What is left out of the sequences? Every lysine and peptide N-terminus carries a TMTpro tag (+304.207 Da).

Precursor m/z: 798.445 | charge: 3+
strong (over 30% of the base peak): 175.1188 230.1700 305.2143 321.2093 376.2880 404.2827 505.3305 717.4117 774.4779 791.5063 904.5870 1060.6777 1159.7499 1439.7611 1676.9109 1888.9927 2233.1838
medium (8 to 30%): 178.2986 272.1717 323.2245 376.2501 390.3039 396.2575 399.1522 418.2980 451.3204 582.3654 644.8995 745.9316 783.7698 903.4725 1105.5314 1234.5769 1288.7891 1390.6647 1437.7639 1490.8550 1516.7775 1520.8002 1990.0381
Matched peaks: 175.1188 -> y1 +R | 791.5063 -> y4 +PSK | 396.2575 -> y4++ | 904.5870 -> y5 +I | 1060.6777 -> y7 +GV | 1159.7499 -> y8 +V | 1288.7891 -> y9 +E | 644.8995 -> y9++ | 1490.8550 -> y11 +SD | 745.9316 -> y11++ | 1676.9109 -> y13 +GE | 1888.9927 -> y15 +PD | 1990.0381 -> y16 +T | 404.2827 -> b1 +V | 505.3305 -> b2 +T | 717.4117 -> b4 +PD | 903.4725 -> b6 +GE | 1105.5314 -> b8 +SD | 1234.5769 -> b9 +E | 1390.6647 -> b11 +VG | 774.4779 -> y4-NH3 | 376.2880 -> a1 | 399.1522 -> int. PDGE | 305.2143 -> whole tag
Best match: VTPDGESDEVGVIPSKR
Confidence: 99%
Mods: only the fixed ones; Matched intensity: 72%; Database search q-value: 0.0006; From protein: Disks large homolog 1 (Dlg1, Q811D0); Residues: 629-645; Observed mass: 2392.313 Da; Cleavage: one end was not made by the enzyme

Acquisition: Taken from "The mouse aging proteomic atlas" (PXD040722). Species of origin: Mus musculus. enzyme=trypsin. Instrument used: Orbitrap Fusion Lumos.